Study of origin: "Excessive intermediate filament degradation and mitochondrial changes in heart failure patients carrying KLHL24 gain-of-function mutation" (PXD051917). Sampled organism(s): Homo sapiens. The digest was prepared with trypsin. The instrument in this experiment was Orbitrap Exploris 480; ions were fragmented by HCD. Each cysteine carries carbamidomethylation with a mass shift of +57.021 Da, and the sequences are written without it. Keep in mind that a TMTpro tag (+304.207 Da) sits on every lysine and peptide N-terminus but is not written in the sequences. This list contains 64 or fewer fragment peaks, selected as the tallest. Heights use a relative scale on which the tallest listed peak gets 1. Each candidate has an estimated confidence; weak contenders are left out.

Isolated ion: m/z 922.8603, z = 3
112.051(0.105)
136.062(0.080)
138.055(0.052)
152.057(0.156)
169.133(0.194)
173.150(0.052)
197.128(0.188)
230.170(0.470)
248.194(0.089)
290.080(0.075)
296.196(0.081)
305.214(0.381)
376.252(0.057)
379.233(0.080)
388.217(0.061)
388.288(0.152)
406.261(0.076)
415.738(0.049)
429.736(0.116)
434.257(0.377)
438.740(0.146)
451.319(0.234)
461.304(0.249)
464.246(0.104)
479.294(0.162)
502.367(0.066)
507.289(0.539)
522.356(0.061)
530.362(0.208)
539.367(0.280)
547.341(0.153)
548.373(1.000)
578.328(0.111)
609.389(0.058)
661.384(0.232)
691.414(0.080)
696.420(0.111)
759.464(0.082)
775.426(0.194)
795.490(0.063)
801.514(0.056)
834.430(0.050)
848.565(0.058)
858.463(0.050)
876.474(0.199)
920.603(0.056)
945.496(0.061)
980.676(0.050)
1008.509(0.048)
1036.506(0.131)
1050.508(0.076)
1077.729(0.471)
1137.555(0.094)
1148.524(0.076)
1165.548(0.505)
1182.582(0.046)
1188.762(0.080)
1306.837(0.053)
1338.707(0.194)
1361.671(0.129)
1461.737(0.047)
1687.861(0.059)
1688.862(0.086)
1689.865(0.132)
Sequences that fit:
1. ELNNTCEPVVTQPKPK (confidence 0.99)
Modifications: only the fixed ones | Molecular formula: C103[13C]21H207N25[15N]6O36S | Bonds covered: 13 of 15 | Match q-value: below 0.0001 | Protein: Heat shock protein 105 kDa (HSPH1, Q92598) | Observed mass: 2765.559 Da
Marked peaks: y2 548.373, b7 1165.548, y4 1077.729, whole tag 305.214, b1 434.257, y4++ 539.367, y1 451.319, b3 661.384, y2-H2O 530.362, b5 876.474, internal PV-CO 169.133, b4 775.426, internal PV 197.128, b2 547.341, b6 1036.506, b9 1361.671, a7 1137.555, internal TQPK 759.464, internal PVV 296.196, y5-NH3 1188.762, a1 406.261, b7-NH3 1148.524, internal CE 290.080, y9++ 801.514, y6 1306.837, y3 980.676, b5-H2O 858.463, a6 1008.509